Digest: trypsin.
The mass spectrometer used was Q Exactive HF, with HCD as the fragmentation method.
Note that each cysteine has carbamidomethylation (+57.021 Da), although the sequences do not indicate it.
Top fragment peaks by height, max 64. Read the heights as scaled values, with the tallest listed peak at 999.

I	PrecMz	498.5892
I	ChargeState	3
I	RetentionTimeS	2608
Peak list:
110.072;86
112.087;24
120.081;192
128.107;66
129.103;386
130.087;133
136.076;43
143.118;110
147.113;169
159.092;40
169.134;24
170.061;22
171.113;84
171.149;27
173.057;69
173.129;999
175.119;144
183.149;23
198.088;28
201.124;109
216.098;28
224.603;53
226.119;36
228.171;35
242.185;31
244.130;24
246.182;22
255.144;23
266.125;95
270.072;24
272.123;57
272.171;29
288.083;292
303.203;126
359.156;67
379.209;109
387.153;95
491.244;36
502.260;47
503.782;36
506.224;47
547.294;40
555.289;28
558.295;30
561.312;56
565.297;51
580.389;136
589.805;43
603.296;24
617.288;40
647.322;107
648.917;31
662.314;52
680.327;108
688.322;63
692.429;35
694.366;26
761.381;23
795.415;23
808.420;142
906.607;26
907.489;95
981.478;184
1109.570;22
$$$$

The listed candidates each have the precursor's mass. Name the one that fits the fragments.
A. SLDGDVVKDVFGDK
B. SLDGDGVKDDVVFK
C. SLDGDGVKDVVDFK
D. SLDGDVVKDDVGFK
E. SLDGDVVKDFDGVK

Best fit: E
The number of matched b and y ions is 9 for A, 5 for B, 5 for C, 9 for D and 11 for E.

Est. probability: 99%
Interpreted peaks:
mz,ion
147.113,y(1)
246.182,y(2)
303.203,y(3)
565.297,y(5)
680.327,y(6)
808.420,y(7)
907.489,y(8)
503.782,y(9)^2
589.805,y(11)^2
647.322,y(12)^2
201.124,b(2)
129.103,y(1)-H2O
130.087,y(1)-NH3
228.171,y(2)-H2O
547.294,y(5)-H2O
662.314,y(6)-H2O
173.129,a(2)
173.057,DG internal
244.130,KD internal
272.123,GDV internal
288.083,DGD internal
387.153,DGDV internal
506.224,KDFD internal
120.081,Imm-F